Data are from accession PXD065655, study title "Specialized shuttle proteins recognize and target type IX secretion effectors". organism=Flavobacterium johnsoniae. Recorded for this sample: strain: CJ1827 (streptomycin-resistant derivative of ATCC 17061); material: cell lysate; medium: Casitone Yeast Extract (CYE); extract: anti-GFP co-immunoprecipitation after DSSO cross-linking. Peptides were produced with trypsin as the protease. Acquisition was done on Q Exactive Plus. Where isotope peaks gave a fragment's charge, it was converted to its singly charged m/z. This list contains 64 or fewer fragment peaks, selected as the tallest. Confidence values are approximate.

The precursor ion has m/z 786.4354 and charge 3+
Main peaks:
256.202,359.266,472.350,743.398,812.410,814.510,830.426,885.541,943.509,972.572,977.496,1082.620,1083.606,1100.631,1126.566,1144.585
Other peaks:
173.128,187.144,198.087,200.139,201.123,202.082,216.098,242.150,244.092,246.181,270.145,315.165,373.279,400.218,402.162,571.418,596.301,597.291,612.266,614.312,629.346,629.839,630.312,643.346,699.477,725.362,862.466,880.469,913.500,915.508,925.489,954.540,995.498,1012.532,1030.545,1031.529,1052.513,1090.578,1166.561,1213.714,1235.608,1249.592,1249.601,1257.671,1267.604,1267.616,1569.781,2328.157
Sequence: KVGN(deam)TELSISNLQSADQVLLVK (good)
Modifications: deamidation on N4 | Matched intensity: 71% | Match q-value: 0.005 | Protein's organism: Flavobacterium johnsoniae | Stretches of unproven order: K1-N4, T5-E6, V21-K22
Labelled peaks:
mz,ion
972.572,y9
1144.585,b11
1100.631,y10
830.426,b8
1083.606,y10-NH3
885.541,y8
943.509,b9
814.510,y7
812.410,b8-H2O
1126.566,b11-H2O
1082.620,y10-H2O
472.350,y4
743.398,b7
359.266,y3
246.181,y2
1257.671,b12
1012.532,b10-H2O
1030.545,b10
315.165,int(ISN)
400.218,b4
202.082,int(SN)
571.418,y5
699.477,y6
630.312,b6
173.128,int(LS-CO)
242.150,int(LQ)
216.098,int(QS)
1213.714,y11
201.123,int(LS)
402.162,int(QSAD)
244.092,int(DQ)
198.087,int(QS-H2O)